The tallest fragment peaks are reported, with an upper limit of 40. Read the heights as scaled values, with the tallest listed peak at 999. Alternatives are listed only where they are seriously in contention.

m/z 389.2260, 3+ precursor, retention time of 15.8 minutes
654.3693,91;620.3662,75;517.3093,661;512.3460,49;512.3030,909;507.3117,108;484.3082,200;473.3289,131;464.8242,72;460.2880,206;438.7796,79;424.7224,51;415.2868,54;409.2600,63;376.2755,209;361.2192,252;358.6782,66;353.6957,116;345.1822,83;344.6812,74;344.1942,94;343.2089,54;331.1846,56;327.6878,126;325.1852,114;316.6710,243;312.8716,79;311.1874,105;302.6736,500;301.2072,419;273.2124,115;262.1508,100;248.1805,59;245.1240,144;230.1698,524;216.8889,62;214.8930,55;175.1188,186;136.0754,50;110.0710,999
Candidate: (tmt)-APNHGVVSR
ID confidence: 0.99
Other contenders: nothing close
Modified residues: a TMT 6/10/11-plex tag on the N-terminus | Formula: C47[13C]4H85N16[15N]O14 | Monoisotopic mass: 1164.6566 Da | Protein: Lactotransferrin (LTF, A0ABI7ZHK1) | Protein's organism: Felis catus | Stretches of unproven order: P2-N3
Identified fragments: 175.12 is y1 +R, 262.15 is y2 +S, 361.22 is y3 +V, 460.29 is y4 +V, 517.31 is y5 +G, 654.37 is y6 +H, 327.69 is y6++, 301.21 is b1 +(tmt)-A, 512.30 is b3 +PN, 325.19 is b4++ +H, 353.70 is b5++ +G, 245.12 is y2-NH3, 343.21 is y3-H2O, 344.19 is y3-NH3, 424.72 is y8-NH3++, 316.67 is b4-NH3++, 345.18 is b5-NH3++, 273.21 is a1, 484.31 is a3, 110.07 is imm. H, 230.17 is tag ion

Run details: This one is from Felis catus. Sample conditions: material: kidney medulla. Enzymatic digestion was performed using trypsin. Instrument used: Orbitrap Fusion Lumos.